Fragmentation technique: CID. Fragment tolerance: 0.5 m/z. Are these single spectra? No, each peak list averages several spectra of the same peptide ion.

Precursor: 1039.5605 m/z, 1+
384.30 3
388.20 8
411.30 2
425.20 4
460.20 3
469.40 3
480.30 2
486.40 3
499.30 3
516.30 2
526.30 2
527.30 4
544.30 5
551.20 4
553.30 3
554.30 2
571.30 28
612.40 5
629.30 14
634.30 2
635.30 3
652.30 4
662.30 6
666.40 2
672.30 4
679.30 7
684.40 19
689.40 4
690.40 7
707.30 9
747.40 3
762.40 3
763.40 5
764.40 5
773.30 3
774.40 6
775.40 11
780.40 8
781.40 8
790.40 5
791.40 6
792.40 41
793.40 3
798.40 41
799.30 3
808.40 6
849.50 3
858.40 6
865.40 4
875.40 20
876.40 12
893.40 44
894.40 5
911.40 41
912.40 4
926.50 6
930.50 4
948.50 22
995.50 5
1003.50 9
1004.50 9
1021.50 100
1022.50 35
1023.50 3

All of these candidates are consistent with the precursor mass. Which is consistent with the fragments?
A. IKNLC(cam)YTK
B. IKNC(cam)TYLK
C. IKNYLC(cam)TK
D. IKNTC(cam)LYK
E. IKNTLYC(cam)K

A, peptide IKNLC(cam)YTK. Matched b and y fragment ions: 9 for A, 6 for B, 5 for C, 4 for D and 4 for E.

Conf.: 0.99
Ions assigned:
- y4, 571.30
- b5, 629.30
- y5, 684.40
- y6-NH3, 781.40
- b6, 792.40
- b6 iso1, 793.40
- y6, 798.40
- y6 iso1, 799.30
- b7-H2O, 875.40
- b7-H2O iso1, 876.40
- b7, 893.40
- b7 iso1, 894.40
- prec-H2O, 1021.50